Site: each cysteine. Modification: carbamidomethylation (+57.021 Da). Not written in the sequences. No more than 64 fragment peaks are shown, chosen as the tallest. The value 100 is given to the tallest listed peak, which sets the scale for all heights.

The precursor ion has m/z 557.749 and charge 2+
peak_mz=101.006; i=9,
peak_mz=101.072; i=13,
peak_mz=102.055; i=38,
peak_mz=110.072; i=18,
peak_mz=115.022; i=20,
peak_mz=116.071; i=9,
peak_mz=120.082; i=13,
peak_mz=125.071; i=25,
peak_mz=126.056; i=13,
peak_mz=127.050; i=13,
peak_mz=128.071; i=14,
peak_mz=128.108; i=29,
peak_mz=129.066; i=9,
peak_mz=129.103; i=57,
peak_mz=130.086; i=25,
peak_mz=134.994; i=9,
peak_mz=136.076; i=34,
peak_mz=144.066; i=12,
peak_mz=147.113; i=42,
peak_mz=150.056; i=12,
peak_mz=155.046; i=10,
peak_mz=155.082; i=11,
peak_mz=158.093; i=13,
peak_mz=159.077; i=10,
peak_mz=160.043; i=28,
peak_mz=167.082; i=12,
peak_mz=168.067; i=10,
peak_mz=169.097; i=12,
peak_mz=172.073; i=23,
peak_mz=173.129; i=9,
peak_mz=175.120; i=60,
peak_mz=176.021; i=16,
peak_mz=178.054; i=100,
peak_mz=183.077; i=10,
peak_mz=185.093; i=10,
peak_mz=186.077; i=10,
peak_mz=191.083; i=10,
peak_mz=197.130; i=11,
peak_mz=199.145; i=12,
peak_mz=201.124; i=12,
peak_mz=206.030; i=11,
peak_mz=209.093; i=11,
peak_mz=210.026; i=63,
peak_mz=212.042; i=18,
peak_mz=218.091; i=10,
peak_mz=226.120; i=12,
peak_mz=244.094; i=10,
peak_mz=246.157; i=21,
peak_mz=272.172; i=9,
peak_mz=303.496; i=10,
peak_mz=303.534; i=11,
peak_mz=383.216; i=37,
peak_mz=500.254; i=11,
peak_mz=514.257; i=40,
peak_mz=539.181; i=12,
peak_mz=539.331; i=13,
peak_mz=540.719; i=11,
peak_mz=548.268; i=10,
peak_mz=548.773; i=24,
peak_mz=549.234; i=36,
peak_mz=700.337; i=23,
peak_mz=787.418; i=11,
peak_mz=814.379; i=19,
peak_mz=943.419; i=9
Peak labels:
102.06  immonium E
110.07  immonium H
155.05  b2-17
158.09  y1-17
172.07  b2
175.12  y1
246.16  y2
383.22  y3
514.26  y4
549.23  parent-17^2+
700.34  y5
814.38  y6
943.42  y7
Ranked matches: {"GNENWMHAR": 0.99}
PTMs: none
Chemical formula: C46H67N17O14S
Calculated mass: 1113.4774 Da
Explained intensity: 28%
Cleavages seen: 7 of 8
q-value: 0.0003
Protein: Glutamate synthase large subunit (gltB, A0ABT6TBD1)
Protein positions: 263-271
Neutral mass: 1113.483 Da

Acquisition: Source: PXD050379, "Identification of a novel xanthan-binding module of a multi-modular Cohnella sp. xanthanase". Sample species: Cohnella sp. Experimental condition: strain: 56 VKM B-36720; genome: JAZDQE000000000; material: culture supernatant (secretome); extract: in-gel tryptic digest. Digestion was done with trypsin. Spectra from Q Exactive HF, fragmentation method HCD.